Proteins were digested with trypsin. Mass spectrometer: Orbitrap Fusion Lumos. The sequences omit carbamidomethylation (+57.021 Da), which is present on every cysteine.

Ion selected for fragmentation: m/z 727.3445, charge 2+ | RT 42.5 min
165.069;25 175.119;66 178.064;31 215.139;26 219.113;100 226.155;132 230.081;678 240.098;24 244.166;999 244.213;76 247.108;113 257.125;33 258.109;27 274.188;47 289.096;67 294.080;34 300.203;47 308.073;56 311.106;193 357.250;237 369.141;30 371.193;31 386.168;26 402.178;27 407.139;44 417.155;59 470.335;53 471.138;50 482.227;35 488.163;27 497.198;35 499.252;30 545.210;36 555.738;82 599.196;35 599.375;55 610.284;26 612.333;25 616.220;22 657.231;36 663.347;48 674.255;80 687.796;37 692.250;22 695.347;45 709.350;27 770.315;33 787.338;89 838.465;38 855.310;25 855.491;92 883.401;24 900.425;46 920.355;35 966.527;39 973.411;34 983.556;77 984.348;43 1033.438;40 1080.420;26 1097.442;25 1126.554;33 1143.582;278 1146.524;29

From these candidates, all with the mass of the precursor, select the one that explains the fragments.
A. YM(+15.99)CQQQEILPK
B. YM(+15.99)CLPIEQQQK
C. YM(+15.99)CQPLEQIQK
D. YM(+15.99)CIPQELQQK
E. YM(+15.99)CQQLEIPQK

Select A (YM(+15.99)CQQQEILPK). The b and y ions that match come to 13 for A, 4 for B, 6 for C, 4 for D and 6 for E.

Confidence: secure
Assignments: 226.155: y2-H2O; 240.098: internal-QE-H2O; 244.166: y2; 247.108: b2-CH4SO; 257.125: internal-QQ; 258.109: internal-QE; 289.096: internal-CQ; 308.073: internal-M(+15.99)C; 311.106: b2; 357.250: y3; 371.193: internal-QEI; 386.168: internal-QQE; 407.139: b3-CH4SO; 417.155: internal-CQQ; 470.335: y4; 471.138: b3; 499.252: internal-QQEI; 545.210: internal-CQQQ; 599.196: b4; 599.375: y5; 695.347: p-CH4SO 2+; 838.465: y7-NH3; 855.310: b6; 855.491: y7; 920.355: b7-CH4SO; 966.527: y8-NH3; 983.556: y8; 984.348: b7; 1033.438: b8-CH4SO; 1080.420: b8-NH3; 1097.442: b8; 1126.554: y9-NH3; 1143.582: y9; 1146.524: b9-CH4SO